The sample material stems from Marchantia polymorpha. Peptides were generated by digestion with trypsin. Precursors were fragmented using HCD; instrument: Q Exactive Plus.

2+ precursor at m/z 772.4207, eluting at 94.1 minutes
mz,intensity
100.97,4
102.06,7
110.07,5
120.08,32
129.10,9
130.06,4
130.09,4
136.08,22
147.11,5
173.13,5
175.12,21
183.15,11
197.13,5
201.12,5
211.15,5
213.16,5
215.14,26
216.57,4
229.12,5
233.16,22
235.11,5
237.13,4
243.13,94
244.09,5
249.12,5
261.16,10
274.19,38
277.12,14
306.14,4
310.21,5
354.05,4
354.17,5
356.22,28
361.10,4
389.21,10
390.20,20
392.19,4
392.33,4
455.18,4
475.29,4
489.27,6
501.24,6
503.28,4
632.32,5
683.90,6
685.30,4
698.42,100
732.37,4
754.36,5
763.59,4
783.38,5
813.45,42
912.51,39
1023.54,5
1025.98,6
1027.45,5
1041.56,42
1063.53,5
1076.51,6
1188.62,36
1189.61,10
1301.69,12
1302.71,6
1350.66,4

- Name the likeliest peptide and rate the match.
  LELFEVDPLVDVR
Est. probability: 99%
Runners-up: n/a

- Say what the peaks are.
  - immonium E, 102.06
- immonium F, 120.08
- y1, 175.12
- int PL-CO, 183.15
- int EV-CO, 201.12
- int PL, 211.15
- int LV, 213.16
- a2, 215.14
- int EV, 229.12
- int LF-CO, 233.16
- b2, 243.13
- int FE-CO, 249.12
- int LF, 261.16
- y2, 274.19
- int FE, 277.12
- int PLV, 310.21
- b3, 356.22
- y3, 389.21
- int ELF, 390.20
- a4, 475.29
- int LFEV, 489.27
- b4, 503.28
- b5, 632.32
- y6, 698.42
- y7, 813.45
- y8, 912.51
- y9-H2O, 1023.54
- y9, 1041.56
- y10, 1188.62

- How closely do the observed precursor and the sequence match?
  The calculated m/z comes out at 772.4220, for an error of -1.6 ppm.

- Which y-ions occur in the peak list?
  y1, y2, y3, y6, y7, y8, y9 and y10.

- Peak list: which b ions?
  b2, b3, b4 and b5.